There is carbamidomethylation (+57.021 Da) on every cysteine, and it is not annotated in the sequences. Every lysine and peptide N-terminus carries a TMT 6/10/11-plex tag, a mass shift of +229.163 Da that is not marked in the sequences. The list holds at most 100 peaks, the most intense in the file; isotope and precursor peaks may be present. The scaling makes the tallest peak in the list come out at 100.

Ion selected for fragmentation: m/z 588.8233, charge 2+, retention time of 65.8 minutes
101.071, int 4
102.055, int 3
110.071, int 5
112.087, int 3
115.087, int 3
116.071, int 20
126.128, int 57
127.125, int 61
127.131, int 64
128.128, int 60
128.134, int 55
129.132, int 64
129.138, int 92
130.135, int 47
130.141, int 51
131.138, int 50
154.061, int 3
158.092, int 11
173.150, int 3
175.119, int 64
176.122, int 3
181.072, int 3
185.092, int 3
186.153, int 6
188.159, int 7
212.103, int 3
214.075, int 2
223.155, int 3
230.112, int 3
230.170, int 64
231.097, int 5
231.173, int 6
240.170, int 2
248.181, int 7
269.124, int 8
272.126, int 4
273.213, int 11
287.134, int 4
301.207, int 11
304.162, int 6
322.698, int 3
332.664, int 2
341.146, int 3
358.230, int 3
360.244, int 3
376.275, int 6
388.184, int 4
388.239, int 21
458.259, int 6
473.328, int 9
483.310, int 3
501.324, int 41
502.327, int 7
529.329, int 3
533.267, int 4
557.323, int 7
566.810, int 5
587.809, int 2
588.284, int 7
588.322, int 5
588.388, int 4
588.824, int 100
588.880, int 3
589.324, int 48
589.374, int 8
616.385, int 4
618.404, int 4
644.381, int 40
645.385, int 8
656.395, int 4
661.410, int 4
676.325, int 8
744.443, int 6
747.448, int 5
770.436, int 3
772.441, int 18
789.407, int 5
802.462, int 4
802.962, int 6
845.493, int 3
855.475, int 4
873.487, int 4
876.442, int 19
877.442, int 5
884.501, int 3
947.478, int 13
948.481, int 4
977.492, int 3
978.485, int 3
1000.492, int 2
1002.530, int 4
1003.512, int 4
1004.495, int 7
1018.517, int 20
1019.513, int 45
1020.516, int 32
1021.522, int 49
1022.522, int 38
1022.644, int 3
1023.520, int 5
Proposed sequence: ASLE(me)QTER
Certainty: fairly confident, 90%
Modifications: methylation on E4; Elemental formula: C46[13C]4H86N13[15N]O18; Error: -2.4 ppm; Matched intensity: 73%; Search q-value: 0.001; Protein: Myosin-4 (Myh4, Q5SX39); Taxon: Mus musculus; Measured neutral mass: 1175.632 Da; Order taken from the database: none
Fragment ions:
y1: 175.12
y2: 304.16
y4: 533.27
y5: 676.33
y6: 789.41
y7: 876.44
b1: 301.21
b2: 388.24
b3: 501.32
b4: 644.38
b5: 772.44
b6: 873.49
b7: 1002.53
y1-17: 158.09
y2-17: 287.13
y3-17: 388.18
b3-18: 483.31
b6-18: 855.48
a1: 273.21
a2: 360.24
a3: 473.33
a4: 616.39
a5: 744.44
a6: 845.49
precursor(2+): 588.82
imm. Q: 101.07
imm. E: 102.06
imm. R-17: 112.09
whole tag: 230.17
tag reporter: 126.13
tag reporter: 127.13
tag reporter: 127.13
tag reporter: 128.13
tag reporter: 128.13
tag reporter: 129.13
tag reporter: 129.14
tag reporter: 130.14
tag reporter: 130.14
tag reporter: 131.14
y1 M+1: 176.12
whole tag M+1: 231.17
b3 M+1: 502.33
precursor(2+) M+1: 589.32
b4 M+1: 645.39
y7 M+1: 877.44

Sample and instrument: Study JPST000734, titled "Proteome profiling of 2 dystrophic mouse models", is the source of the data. The sample analysed here came from Mus musculus. Conditions of this sample: strain: C57BL/6 background; material: tibialis anterior muscle; health: mixed: healthy and Duchenne muscular dystrophy models; time: 16 weeks of age; multiplexed genotypes: wild type, mdx, mdx52 (3 mice each). Protease used: trypsin. The mass spectrometer used was Q Exactive, with HCD as the fragmentation method.